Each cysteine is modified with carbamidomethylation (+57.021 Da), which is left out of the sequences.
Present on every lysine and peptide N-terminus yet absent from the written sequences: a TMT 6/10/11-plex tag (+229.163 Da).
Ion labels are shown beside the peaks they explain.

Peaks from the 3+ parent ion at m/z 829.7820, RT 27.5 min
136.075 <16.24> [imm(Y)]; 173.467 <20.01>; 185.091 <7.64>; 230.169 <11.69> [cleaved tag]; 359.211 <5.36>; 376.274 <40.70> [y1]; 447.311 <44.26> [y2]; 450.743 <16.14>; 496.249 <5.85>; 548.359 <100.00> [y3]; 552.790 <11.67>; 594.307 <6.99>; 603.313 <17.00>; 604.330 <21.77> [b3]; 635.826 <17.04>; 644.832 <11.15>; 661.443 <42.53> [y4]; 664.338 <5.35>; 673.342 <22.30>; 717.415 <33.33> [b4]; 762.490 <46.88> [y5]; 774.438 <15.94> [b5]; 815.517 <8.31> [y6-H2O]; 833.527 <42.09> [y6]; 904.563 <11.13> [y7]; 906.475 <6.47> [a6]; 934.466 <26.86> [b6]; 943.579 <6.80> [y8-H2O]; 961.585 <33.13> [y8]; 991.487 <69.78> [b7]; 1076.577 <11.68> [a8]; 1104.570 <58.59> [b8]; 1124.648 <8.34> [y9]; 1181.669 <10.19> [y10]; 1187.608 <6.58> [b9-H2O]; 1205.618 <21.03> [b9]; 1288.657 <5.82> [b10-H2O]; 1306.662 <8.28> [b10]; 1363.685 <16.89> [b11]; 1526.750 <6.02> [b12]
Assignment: TCLLGCGITTGYGAATITAK (high, 99%)
Mods: only the fixed ones
Elemental formula: C102[13C]8H185N25[15N]2O33S2
Error: -1.5 ppm
Share of listed intensity explained: 83%
Source protein: S-(hydroxymethyl)glutathione dehydrogenase (CTHT_0052630, G0SDQ6)
Position in protein: 174-193
Stretches of unproven order: T1-L3

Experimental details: Organism(s): Thermochaetoides thermophila. Recorded for this sample: strain: CGMCC 3.17990; material: mycelium; medium: CCM medium; time: 3 days growth; temperature: 30, 50 and 55 °C mixed in one TMT set; fraction: 11. Proteins were cut into peptides with trypsin. MS2 spectra: HCD, acquired on Q Exactive Plus.